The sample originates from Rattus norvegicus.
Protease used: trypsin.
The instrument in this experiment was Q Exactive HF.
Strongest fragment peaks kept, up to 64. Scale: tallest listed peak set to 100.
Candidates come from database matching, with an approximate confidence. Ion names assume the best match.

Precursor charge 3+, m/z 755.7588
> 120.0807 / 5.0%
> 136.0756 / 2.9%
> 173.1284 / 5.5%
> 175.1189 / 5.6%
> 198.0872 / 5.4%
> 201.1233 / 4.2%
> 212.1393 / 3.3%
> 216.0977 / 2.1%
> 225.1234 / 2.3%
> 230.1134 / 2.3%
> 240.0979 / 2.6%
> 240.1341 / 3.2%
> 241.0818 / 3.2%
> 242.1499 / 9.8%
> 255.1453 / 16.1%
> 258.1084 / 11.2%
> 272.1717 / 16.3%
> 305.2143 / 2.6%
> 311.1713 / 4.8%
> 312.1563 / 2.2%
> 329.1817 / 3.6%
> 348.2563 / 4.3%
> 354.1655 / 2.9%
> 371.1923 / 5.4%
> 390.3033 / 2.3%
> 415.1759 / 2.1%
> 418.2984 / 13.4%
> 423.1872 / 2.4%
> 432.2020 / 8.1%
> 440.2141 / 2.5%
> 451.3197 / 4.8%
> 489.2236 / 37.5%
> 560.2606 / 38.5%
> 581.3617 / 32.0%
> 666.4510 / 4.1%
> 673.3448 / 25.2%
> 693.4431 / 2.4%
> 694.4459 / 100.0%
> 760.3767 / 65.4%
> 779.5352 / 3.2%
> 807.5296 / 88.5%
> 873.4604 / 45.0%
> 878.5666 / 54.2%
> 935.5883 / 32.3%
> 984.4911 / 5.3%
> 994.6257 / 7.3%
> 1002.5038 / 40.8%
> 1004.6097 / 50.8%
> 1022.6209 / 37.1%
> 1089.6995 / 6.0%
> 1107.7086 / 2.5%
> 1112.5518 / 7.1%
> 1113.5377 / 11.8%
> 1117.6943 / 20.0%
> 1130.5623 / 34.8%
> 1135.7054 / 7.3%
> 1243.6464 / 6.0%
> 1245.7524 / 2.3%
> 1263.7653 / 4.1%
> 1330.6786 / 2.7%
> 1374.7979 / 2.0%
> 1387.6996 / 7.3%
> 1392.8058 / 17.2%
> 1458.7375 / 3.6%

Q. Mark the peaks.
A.
imm. Y: 136.0756
internal-SL-CO: 173.1284
y1: 175.1189
internal-AGS-H2O: 198.0872
internal-SL: 201.1233
internal-AGS: 216.0977
internal-QE-CO: 230.1134
internal-QE-H2O: 240.0979
internal-LQ: 242.1499
y2-NH3: 255.1453
internal-QE: 258.1084
y2: 272.1717
tag ion: 305.2143
internal-SLQ-H2O: 311.1713
internal-SLQ: 329.1817
internal-LQE: 371.1923
a1: 390.3033
y3-NH3: 415.1759
b1: 418.2984
y3: 432.2020
y4: 489.2236
y5: 560.2606
b2: 581.3617
a3: 666.4510
y6: 673.3448
b3: 694.4459
y7: 760.3767
a4: 779.5352
b4: 807.5296
y8: 873.4604
b5: 878.5666
b6: 935.5883
y9-H2O: 984.4911
a7: 994.6257
y9: 1002.5038
b7-H2O: 1004.6097
b7: 1022.6209
a8: 1107.7086
y10-H2O: 1112.5518
y10-NH3: 1113.5377
b8-H2O: 1117.6943
y10: 1130.5623
b8: 1135.7054
y11: 1243.6464
b9-H2O: 1245.7524
b9: 1263.7653
y12: 1330.6786
b10-H2O: 1374.7979
y13: 1387.6996
b10: 1392.8058
y14: 1458.7375

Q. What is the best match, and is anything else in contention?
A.
  (tmtpro)-LYLLAGSLQELSLAGC(cam)PR: 0.99